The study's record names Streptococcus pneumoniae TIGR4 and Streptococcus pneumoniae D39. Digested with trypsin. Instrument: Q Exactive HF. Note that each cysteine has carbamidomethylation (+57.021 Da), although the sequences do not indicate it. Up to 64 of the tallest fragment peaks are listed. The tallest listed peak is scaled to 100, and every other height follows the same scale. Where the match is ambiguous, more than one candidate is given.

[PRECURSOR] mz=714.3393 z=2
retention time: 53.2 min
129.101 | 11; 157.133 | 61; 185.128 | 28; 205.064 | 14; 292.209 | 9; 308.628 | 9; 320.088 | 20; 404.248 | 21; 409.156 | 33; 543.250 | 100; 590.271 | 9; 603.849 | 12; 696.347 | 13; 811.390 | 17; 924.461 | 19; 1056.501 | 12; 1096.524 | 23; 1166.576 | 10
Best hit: AIM(+15.99)GDIDYEGTVK (secure)
Molecular formula: C61H98N14O23S
Calculated monoisotopic mass: 1426.6650 Da
Precursor mass error: -0.7 ppm
Matched intensity: 54%
Cleavages seen: 6 of 12
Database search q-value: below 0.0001
From protein: ABC transporter, ATP-binding protein (SPD_2057, A0A0H2ZME2)
Position in protein: 364-376
Observed mass: 1426.664 Da
Residues whose order the peaks leave open: A1-I2, G4-D5, Y8-E9, G10-K13
Fragment matches:
129.101 | 11 y1-H2O; 157.133 | 61 a2; 185.128 | 28 b2; 205.064 | 14 int M(+15.99)G; 292.209 | 9 ?; 308.628 | 9 ?; 320.088 | 20 int M(+15.99)GD; 404.248 | 21 y4; 409.156 | 33 ?; 543.250 | 100 ?; 590.271 | 9 ?; 603.849 | 12 ?; 696.347 | 13 y6; 811.390 | 17 y7; 924.461 | 19 y8; 1056.501 | 12 ?; 1096.524 | 23 y10; 1166.576 | 10 ?